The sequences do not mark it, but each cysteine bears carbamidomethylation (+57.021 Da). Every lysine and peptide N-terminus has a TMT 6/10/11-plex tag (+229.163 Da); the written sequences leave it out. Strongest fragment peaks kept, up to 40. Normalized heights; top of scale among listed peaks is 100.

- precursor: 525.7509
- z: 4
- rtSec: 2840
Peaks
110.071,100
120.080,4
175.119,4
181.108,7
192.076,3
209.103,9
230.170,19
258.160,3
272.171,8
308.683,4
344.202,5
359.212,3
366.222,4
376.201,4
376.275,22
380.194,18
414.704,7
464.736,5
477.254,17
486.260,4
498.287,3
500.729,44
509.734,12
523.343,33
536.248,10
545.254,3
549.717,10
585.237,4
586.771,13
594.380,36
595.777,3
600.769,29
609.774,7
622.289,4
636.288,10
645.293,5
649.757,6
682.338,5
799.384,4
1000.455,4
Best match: EREDS[+79.9663]GDAEAHAFK, 0.99
Calculated mass: 2098.9727 Da | Mass error: +0.9 ppm | Matched intensity: 78% | Cleavages seen: 10 of 13 | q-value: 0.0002 | Source protein: Bromodomain-containing protein 7 (BRD7, Q9NPI1) | Order taken from the database: E3-D4, S5-D7
Peak labels:
- Imm-H, 110.07
- b7-H3PO4^2+, 500.73
- y3, 594.38
- y2, 523.34
- b9-H3PO4^2+, 600.77
- y1, 376.28
- tag ion, 230.17
- b4^2+, 380.19
- b10-H3PO4^2+, 636.29
- b8-H3PO4^2+, 536.25
- b7^2+, 549.72
- internal AH, 209.10
- b5-H3PO4^2+, 414.70
- internal AH-CO, 181.11
- b9^2+, 649.76
- Imm-F, 120.08
- b8^2+, 585.24
- y4^2+, 366.22
- b7-H3PO4, 1000.46
- b1, 359.21
- b2-NH3, 498.29
- b2^2+, 258.16

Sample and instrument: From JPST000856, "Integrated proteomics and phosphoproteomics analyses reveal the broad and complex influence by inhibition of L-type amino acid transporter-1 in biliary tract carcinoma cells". The sample was obtained from Homo sapiens. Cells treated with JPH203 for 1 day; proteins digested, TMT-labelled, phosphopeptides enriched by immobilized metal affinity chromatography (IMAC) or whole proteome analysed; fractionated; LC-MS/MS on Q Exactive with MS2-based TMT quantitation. Sample details: strain: HuCCT1; material: biliary tract cancer cells; extract: IMAC phosphopeptide enrichment. The digest was prepared with trypsin. Measurements were performed with Q Exactive as the instrument.